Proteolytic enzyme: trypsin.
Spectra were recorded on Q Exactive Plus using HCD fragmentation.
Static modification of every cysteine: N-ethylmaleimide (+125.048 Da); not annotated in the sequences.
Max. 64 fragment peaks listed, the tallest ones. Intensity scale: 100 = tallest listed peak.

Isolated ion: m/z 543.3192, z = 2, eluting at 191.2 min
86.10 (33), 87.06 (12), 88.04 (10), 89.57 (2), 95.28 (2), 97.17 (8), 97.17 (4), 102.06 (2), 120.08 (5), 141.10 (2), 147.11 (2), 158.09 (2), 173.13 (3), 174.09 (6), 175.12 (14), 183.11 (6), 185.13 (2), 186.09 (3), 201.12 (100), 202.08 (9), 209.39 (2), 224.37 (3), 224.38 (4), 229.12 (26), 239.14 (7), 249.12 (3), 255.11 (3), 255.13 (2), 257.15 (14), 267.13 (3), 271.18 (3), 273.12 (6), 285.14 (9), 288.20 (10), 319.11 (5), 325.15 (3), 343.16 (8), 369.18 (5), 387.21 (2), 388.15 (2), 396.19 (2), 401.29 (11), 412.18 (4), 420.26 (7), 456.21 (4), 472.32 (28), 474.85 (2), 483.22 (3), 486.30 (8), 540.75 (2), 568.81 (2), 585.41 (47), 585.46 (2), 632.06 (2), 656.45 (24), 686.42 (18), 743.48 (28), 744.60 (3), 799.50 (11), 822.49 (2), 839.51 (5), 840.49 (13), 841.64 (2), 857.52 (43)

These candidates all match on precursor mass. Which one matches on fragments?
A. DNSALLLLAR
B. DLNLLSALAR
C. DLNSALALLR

DLNSALALLR, candidate C. b and y ion matches: 5 for A, 6 for B and 10 for C.

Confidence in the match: 99%
Peak annotations: 175.12 (y1), 288.20 (y2), 401.29 (y3), 472.32 (y4), 585.41 (y5), 656.45 (y6), 743.48 (y7), 857.52 (y8), 229.12 (b2), 343.16 (b3), 158.09 (y1-NH3), 271.18 (y2-NH3), 839.51 (y8-H2O), 840.49 (y8-NH3), 420.26 (y8-H2O++), 325.15 (b3-H2O), 412.18 (b4-H2O), 483.22 (b5-H2O), 88.04 (a1), 201.12 (a2), 174.09 (NS-CO internal), 185.13 (AL internal), 202.08 (NS internal), 255.11 (NSA-H2O internal), 273.12 (NSA internal), 86.10 (immonium L/I), 87.06 (immonium N)